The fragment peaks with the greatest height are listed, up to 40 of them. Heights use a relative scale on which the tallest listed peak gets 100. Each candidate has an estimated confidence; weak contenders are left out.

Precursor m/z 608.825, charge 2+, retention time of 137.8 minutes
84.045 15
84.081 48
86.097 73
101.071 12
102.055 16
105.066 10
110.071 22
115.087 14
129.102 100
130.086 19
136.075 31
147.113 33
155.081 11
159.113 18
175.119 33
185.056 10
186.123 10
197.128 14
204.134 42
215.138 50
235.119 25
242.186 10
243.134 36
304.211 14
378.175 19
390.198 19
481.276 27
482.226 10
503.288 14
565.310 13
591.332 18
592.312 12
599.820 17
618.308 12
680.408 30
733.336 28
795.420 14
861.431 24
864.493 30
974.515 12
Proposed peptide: ELLKDDIGEGK
Confidence in the match: very strong, 99%
Also possible: -
PTMs: none; Formula: C52H89N13O20; Explained intensity: 58%; Protein: Myelin-oligodendrocyte glycoprotein (MOG, Q29ZQ1); Residues: 97-107; Taxon: Callithrix jacchus; Measured neutral mass: 1215.635 Da; Specificity: one end was not made by the enzyme
Fragment assignments:
84.045  imm(E-H2O)
84.081  imm(K-NH3)
86.097  imm(L/I)
102.055  a1
129.102  y1-H2O
130.086  y1-NH3
147.113  y1
186.123  y2-H2O
204.134  y2
215.138  a2
242.186  int. LK
243.134  b2
390.198  y4
599.820  p-H2O^2
618.308  y6
733.336  y7
861.431  y8
974.515  y9

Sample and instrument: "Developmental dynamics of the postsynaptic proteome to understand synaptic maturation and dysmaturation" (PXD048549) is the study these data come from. Species listed for the study: Callithrix jacchus and Mus musculus. Digestion of the proteins employed trypsin. Instrument: Q Exactive HF-X, HCD.